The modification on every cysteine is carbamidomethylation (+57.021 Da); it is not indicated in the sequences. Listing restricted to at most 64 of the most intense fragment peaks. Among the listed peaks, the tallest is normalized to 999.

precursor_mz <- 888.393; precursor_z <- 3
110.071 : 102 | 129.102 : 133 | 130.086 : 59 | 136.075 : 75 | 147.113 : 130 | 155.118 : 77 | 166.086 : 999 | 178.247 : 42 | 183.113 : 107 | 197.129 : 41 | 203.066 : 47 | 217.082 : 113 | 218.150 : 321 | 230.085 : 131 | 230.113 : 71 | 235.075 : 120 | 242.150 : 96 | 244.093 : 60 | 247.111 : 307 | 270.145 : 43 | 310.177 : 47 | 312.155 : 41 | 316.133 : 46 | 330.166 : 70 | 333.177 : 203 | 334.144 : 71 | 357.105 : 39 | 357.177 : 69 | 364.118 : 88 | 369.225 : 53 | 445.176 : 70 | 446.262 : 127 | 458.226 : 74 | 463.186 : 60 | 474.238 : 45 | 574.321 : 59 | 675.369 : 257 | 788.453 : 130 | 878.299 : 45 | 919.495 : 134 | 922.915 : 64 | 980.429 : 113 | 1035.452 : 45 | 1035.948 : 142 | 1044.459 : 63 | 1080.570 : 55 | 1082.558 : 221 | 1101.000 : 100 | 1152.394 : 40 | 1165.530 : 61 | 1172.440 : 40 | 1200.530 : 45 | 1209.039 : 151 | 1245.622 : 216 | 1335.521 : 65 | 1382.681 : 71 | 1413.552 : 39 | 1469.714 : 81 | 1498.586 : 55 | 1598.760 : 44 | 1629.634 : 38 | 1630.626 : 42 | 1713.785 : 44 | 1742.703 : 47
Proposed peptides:
1. VM(+15.99)SELQDMDESHYYMITQLDAK, probability 99%
Modifications: oxidation on M2
Matched intensity: 71%
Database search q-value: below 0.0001
Fragment ions: y1 147.113, y2 218.150, y3 333.177, y4 446.262, y5 574.321, y6 675.369, y7 788.453, y8 919.495, y9 1082.558, y10 1245.622, y11 1382.681, y12 1469.714, y13 1598.760, y14 1713.785, y15^2+ 922.915, y16^2+ 980.429, y17^2+ 1044.459, y18^2+ 1101.000, y19^2+ 1165.530, y20^2+ 1209.039, b2 247.111, b3 334.144, b4 463.186, y1-18 129.102, y1-17 130.086, y17-18^2+ 1035.452, y17-17^2+ 1035.948, y20-17^2+ 1200.530, b2-64 183.113, b3-64 270.145, b3-18 316.133, b4-18 445.176, int SE 217.082, int TQ 230.113, int M(+15.99)S 235.075, int LQ 242.150, int QD 244.093, int SEL-18 312.155, int SEL 330.166, int LQD 357.177, int M(+15.99)SE 364.118, int SELQ 458.226, int MITQ 474.238, imm H 110.071, imm Y 136.075

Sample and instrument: Species of origin: Prevotella intermedia ATCC 25611 = DSM 20706. Prevotella intermedia was fractionated into membrane, soluble, detergent-extracted inner membrane and outer membrane vesicle samples to characterise its O-glycoproteome. Some membrane and vesicle samples were partially deglycosylated with trifluoromethanesulfonic acid. Proteins were separated by SDS-PAGE into 12 gel segments, digested and analysed by LC-MS/MS. Cells lysed and fractionated; SDS-PAGE into 12 gel segments, in-gel trypsin digestion; Dionex UHPLC with Orbitrap Fusion Lumos, FAIMS, HCD/CID/ETD/EThcD. Sample conditions: strain: ATCC 25611. Protein cleavage by trypsin. MS/MS acquired on Orbitrap Fusion Lumos.